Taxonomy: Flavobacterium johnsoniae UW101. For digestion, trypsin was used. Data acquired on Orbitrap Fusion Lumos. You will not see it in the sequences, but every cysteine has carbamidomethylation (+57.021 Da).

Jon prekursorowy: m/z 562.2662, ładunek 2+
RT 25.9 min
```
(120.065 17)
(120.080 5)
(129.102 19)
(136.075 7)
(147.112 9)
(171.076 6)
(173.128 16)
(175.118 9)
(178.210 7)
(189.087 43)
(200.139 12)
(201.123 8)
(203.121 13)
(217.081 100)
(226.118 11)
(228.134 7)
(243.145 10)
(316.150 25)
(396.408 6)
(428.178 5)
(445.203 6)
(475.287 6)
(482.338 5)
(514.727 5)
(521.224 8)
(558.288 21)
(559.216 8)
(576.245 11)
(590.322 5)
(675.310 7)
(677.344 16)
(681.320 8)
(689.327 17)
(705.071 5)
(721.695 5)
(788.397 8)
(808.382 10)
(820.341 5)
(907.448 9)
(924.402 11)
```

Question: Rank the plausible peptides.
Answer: SEVMSDNKIT
Chance of being right: 99%
Next best: none found

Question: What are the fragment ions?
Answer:
| m/z | ion |
|---|---|
| 217.081 | b2+ |
| 189.087 | a2+ |
| 316.150 | b3+ |
| 120.065 | y1+ |
| 677.344 | y6+ |
| 808.382 | y7+ |
| 243.145 | internal NK |
| 907.448 | y8+ |
| 445.203 | internal SDNK |
| 475.287 | y4+ |

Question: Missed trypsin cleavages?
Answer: Missed cleavages: 1; C-terminal to K8.